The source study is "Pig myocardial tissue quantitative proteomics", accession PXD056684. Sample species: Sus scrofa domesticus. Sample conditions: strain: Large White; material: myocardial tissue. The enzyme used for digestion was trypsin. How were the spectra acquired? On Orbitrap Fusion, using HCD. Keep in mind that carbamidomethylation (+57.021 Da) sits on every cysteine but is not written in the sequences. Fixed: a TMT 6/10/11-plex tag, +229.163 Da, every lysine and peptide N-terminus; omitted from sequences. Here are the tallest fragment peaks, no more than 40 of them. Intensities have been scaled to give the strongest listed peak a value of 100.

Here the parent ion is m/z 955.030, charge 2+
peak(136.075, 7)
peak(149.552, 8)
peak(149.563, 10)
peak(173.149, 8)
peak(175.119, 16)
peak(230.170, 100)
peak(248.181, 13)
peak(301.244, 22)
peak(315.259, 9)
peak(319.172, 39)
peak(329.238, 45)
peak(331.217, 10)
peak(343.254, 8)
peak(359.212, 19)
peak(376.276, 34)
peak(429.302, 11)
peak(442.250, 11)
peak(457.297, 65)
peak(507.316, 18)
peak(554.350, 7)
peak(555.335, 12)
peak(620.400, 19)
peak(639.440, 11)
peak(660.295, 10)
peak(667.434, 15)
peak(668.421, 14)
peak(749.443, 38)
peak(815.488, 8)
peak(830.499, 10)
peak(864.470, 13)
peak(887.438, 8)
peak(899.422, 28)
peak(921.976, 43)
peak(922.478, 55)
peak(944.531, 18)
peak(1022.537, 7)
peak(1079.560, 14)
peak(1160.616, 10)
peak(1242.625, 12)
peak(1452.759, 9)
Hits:
1. VQPIYGGTN(deam)EIMK, secure
Theoretical neutral mass: 1908.0432 Da; Bonds covered: 11 of 12; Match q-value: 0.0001; Protein: Long-chain specific acyl-CoA dehydrogenase, mitochondrial (ACADL, P79274); Location: 407-419; Precursor neutral mass: 1908.045 Da
Assignments:
| m/z | ion |
|---|---|
| 376.276 | y1 |
| 507.316 | y2 |
| 620.400 | y3 |
| 749.443 | y4 |
| 864.470 | y5 |
| 1022.537 | y7 |
| 1079.560 | y8 |
| 1242.625 | y9 |
| 1452.759 | y11 |
| 329.238 | b1 |
| 457.297 | b2 |
| 554.350 | b3 |
| 667.434 | b4 |
| 830.499 | b5 |
| 1160.616 | b9 |
| 301.244 | a1 |
| 429.302 | a2 |
| 639.440 | a4 |
| 136.075 | immonium Y |
| 230.170 | cleaved tag |